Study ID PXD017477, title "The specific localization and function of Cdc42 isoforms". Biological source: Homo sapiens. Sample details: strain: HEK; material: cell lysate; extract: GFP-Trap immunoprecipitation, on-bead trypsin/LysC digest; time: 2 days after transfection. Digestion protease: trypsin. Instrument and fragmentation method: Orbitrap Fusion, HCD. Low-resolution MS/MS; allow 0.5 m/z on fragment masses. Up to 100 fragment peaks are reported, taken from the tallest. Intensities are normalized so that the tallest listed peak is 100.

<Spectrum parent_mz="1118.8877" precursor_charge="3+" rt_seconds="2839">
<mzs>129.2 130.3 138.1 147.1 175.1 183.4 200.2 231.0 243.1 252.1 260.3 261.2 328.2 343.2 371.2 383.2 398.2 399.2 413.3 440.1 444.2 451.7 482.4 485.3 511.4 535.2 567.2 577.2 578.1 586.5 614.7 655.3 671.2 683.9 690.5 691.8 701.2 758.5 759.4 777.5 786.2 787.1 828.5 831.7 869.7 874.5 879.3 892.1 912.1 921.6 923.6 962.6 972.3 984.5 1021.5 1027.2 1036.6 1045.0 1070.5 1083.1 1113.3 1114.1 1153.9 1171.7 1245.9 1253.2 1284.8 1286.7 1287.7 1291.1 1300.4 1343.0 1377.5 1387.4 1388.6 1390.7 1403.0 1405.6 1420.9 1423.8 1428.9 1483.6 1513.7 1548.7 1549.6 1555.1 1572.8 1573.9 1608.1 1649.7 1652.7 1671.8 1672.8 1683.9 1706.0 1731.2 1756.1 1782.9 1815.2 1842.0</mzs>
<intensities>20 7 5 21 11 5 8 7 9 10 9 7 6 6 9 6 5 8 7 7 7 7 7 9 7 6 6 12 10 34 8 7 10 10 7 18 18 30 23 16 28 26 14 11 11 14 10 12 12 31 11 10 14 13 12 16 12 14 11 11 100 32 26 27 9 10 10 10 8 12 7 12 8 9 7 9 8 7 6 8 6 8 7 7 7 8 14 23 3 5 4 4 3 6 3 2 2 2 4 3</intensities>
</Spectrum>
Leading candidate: ETEQDRPSQNNTIGLVGQTDAPEVTREELK (confident, 99%)
Calculated monoisotopic mass: 3353.6335 Da
Mass error: +2.3 ppm
Organism: Homo sapiens
Measured neutral mass: 3353.641 Da
Ions assigned: 147.1 y(1); 260.3 y(2); 874.5 y(7); 1171.7 y(10); 586.5 y(10)^2+; 1286.7 y(11); 1572.8 y(14); 1671.8 y(15); 1842.0 y(17); 921.6 y(17)^2+; 614.7 y(17)^3+; 231.0 b(2); 1513.7 b(13); 786.2 b(14)^2+; 1683.9 b(15); 1782.9 b(16); 892.1 b(16)^2+; 984.5 b(18)^2+; 1291.1 b(24)^2+; 1483.6 b(27)^2+; 1548.7 b(28)^2+; 129.2 y(1)-H2O; 243.1 y(2)-NH3; 371.2 y(3)-H2O; 758.5 y(13)^2+ or y(6)-NH3; 1113.3 precursor-H2O^3+; 1287.7 y(11) 13C; 1672.8 y(15) 13C